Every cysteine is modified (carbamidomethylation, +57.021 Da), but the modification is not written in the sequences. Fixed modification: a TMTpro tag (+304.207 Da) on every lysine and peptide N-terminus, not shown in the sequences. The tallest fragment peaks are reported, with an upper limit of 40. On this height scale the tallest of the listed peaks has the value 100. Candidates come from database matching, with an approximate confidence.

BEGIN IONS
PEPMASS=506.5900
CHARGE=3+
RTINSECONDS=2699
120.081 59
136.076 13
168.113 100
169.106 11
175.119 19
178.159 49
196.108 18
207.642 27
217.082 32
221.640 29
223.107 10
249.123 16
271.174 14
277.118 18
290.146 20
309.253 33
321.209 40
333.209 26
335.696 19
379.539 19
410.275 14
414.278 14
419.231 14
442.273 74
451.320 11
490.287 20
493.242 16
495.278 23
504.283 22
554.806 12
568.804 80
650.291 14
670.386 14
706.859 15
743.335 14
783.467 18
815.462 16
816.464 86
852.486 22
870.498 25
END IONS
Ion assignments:
mz,ion
568.804,b7++
442.273,b1+
120.081,imm(F)
217.082,y2-H2O+
221.640,b1++
870.498,b5+
495.278,b6-H2O++
504.283,b6++
852.486,b5-H2O+
335.696,b3++
277.118,internal-EF
783.467,b4+
249.123,internal-EF-CO
706.859,b9++
670.386,b3+
414.278,a1+
271.174,b2++
What it could be:
  HVELSHEFES	confident, 99%
Modified residues: only the fixed ones
Elemental formula: C61[13C]7H101N15[15N]2O22
Calculated mass: 1516.7483 Da
Error: -0.1 ppm
Matched intensity: 45%
Precursor neutral mass: 1516.748 Da
Cleavage: one end was not made by the enzyme

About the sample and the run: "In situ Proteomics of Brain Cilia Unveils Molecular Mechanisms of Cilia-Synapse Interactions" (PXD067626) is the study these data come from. Species sampled: Mus musculus. Proximity biotinylation with an Arl13b-TurboID knock-in mouse was used to map the proteome of primary cilia in brain and compare it with kidney cilia. Streptavidin-enriched biotinylated proteins from TurboID and control tissues were quantified by multiplexed TMTpro proteomics after high-pH fractionation. Sample details: extract: streptavidin-enriched biotinylated proteins; fraction: fraction 2. Proteins were digested with trypsin. Tandem mass spectra were obtained by HCD.